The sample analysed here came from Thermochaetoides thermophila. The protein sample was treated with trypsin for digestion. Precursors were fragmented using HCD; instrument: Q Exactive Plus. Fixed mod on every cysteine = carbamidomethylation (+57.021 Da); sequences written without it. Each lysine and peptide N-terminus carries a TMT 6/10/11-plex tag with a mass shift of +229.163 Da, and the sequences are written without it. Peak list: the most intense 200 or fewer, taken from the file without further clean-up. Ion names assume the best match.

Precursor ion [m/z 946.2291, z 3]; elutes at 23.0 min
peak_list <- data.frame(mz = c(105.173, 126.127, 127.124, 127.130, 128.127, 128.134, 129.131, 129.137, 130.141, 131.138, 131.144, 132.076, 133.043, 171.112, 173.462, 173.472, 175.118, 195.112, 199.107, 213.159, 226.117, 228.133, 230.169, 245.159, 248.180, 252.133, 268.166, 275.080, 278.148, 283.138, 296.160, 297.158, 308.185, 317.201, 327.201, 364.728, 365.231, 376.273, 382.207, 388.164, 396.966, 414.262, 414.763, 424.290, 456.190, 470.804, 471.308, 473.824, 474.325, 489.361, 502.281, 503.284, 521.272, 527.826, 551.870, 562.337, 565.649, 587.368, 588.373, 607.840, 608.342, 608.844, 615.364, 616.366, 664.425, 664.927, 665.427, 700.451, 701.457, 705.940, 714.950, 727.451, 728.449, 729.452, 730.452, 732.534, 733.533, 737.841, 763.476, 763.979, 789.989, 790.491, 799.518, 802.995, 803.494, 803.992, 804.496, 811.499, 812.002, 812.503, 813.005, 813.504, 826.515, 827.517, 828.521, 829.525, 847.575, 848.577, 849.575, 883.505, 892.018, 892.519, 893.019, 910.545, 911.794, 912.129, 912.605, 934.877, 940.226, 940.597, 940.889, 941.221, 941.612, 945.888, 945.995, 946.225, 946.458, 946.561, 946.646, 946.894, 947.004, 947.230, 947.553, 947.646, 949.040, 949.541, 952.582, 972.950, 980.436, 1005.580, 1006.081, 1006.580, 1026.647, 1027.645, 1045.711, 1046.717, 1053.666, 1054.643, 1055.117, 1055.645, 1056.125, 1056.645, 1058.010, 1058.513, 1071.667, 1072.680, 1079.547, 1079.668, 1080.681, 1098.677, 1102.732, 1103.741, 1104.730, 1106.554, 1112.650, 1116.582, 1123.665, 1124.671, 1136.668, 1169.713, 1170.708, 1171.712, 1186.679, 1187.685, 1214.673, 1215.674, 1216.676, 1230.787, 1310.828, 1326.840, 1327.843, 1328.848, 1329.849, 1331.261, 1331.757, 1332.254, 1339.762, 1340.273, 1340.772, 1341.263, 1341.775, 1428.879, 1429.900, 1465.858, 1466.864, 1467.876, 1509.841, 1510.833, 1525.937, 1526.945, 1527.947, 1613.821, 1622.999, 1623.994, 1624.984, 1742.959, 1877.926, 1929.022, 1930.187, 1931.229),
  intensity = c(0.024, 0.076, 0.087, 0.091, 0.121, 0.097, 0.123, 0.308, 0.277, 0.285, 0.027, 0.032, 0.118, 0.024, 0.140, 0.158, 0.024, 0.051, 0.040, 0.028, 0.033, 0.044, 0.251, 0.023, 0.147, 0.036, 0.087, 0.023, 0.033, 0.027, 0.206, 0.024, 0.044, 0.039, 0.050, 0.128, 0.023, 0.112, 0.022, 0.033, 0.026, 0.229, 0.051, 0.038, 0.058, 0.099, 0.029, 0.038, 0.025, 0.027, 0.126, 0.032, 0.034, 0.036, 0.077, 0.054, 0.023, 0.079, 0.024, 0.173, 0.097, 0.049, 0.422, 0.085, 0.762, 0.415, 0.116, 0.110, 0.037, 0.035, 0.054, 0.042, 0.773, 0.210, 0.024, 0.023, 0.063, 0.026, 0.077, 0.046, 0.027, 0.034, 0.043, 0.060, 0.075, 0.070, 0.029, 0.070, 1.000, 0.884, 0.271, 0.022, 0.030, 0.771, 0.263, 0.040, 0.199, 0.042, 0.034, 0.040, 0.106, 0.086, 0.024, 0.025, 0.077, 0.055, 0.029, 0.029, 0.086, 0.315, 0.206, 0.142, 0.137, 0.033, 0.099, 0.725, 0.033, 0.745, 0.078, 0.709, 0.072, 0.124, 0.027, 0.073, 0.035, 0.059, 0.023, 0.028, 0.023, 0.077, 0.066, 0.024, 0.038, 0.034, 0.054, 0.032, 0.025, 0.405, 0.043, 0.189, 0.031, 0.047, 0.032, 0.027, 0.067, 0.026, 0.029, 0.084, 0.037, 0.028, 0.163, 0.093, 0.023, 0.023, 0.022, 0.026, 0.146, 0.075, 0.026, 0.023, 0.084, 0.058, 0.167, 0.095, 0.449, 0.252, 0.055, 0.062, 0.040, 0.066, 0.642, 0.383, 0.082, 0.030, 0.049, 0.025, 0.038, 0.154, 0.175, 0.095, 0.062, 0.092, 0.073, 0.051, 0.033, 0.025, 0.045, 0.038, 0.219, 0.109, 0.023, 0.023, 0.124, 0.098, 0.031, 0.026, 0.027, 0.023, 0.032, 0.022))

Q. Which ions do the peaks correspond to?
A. y1 +K (376.273) | y2 +K (733.533) | y3 +N (847.575) | y3^2 (424.290) | y4^2 +V (473.824) | y5 +V (1045.711) | y6 +G (1102.732) | y6^2 (551.870) | y7 +Q (1230.787) | y8 +P (1327.843) | y8^2 (664.425) | y9 +T (1428.879) | y9^2 (714.950) | y10 +P (1525.937) | y10^2 (763.476) | y11 +P (1622.999) | y11^2 (812.002) | y12^2 +C (892.018) | y13^2 +N (949.040) | y14^2 +L (1005.580) | y15^2 +V (1055.117) | b1 +S (317.201) | b3 +GQ (502.281) | b4 +L (615.364) | b5 +I (728.449) | b6 +V (827.517) | b7 +L (940.597) | b8 +N (1054.643) | b9 +C (1214.673) | y8-NH3 (1310.828) | y9-H2O^2 (705.940) | y11-H2O^2 (802.995) | y11-NH3^2 (803.494) | y12-NH3^2 (883.505) | a4 (587.368) | a5 (700.451) | a6 (799.518) | a7 (912.605) | a8 (1026.647) | a9 (1186.679) | parent-H2O^3 (940.226) | parent^3 (946.225) | PT-CO internal (171.112) | PP internal (195.112) | PT internal (199.107) | IV internal (213.159) | PQ internal (226.117) | LN internal (228.133) | NC internal (275.080) | PPT-H2O internal (278.148) | PQG internal (283.138) | PPT internal (296.160) | VLN internal (327.201) | PQGV internal (382.207) | LNC internal (388.164) | CPPT internal (456.190) | PPTPQ internal (521.272) | imm C(cam) (133.043) | tag ion (230.169) | reporter ion (126.127) | reporter ion (127.124) | reporter ion (127.130) | reporter ion (128.127) | reporter ion (128.134) | reporter ion (129.131) | reporter ion (129.137) | reporter ion (130.141) | reporter ion (131.138) | reporter ion (131.144) | y4^2 iso1 (474.325) | b3 iso1 (503.284) | a4 iso1 (588.373) | b4 iso1 (616.366) | y8^2 iso1 (664.927) | y8^2 iso2 (665.427) | a5 iso1 (701.457) | b5 iso1 (729.452) | b5 iso2 (730.452) | y10^2 iso1 (763.979) | y11-NH3^2 iso1 (803.992) | y11-NH3^2 iso2 (804.496) | y11^2 iso1 (812.503) | y11^2 iso2 (813.005) | y11^2 iso3 (813.504) | b6 iso1 (828.521) | b6 iso2 (829.525) | y3 iso1 (848.577) | y3 iso2 (849.575) | y12^2 iso1 (892.519) | y12^2 iso2 (893.019) | parent^3 iso1 (946.561) | parent^3 iso2 (946.894) | parent^3 iso3 (947.230) | y13^2 iso1 (949.541) | y14^2 iso1 (1006.081) | y14^2 iso2 (1006.580) | a8 iso1 (1027.645) | y5 iso1 (1046.717) | b8 iso1 (1055.645) | b8 iso2 (1056.645) | y6 iso1 (1103.741) | a9 iso1 (1187.685) | b9 iso1 (1215.674) | b9 iso2 (1216.676) | y8 iso1 (1328.848) | y8 iso2 (1329.849) | y10 iso1 (1526.945) | y10 iso2 (1527.947) | y11 iso1 (1623.994) | y11 iso2 (1624.984)

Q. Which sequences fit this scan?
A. SGQLIVLNCPPTPQGVVNKK (high)

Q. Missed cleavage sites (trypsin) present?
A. Yes: after K19 (1 in all).

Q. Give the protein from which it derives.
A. Adenylyltransferase and sulfurtransferase uba4 (uba4, G0SC54, Chaetomium thermophilum), residues 162 to 181.